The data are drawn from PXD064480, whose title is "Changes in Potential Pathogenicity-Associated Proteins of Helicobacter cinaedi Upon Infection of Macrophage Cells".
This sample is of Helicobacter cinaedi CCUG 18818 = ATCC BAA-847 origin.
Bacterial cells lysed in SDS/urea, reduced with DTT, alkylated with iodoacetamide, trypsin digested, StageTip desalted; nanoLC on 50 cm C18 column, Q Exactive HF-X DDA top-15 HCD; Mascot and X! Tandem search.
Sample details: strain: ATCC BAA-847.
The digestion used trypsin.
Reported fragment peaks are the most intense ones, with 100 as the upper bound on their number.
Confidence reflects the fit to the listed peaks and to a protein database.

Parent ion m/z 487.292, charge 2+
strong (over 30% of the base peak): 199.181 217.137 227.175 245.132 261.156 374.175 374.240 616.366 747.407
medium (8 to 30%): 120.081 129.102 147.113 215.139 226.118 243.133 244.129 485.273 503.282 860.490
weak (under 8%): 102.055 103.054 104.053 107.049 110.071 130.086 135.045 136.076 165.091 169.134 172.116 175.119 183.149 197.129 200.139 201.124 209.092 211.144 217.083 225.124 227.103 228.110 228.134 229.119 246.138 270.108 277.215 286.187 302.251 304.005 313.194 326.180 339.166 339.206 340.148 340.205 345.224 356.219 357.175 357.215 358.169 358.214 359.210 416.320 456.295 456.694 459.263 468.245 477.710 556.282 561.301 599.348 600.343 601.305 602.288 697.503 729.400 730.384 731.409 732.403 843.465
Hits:
- ILMIELNK - 0.99
Mods: none | Elemental formula: C44H80N10O12S | Monoisotopic mass: 972.5678 Da
Explained peaks: Imm-E (102.06); Imm-M (104.05); y_1-H2O (129.10); y_1-NH3 (130.09); y_1 (147.11); a_2 (199.18); int. LN-CO (200.14); int. IE-CO (215.14); int. LM-CO (217.14); int. IE-H2O (225.12); b_2 (227.18); int. LN (228.13); int. IE (243.13); y_2-NH3 (244.13); int. LM (245.13); y_2 (261.16); int. ELN-H2O (339.17); b_3-H2O (340.21); int. IEL (356.22); int. ELN (357.18); y_3-NH3 (357.22); b_3 (358.21); int. MIE (374.18); y_3 (374.24); y_4-H2O (485.27); y_4 (503.28); b_5 (600.34); y_5 (616.37); y_6-H2O (729.40); y_6-NH3 (730.38); y_6 (747.41); y_7-NH3 (843.47); y_7 (860.49)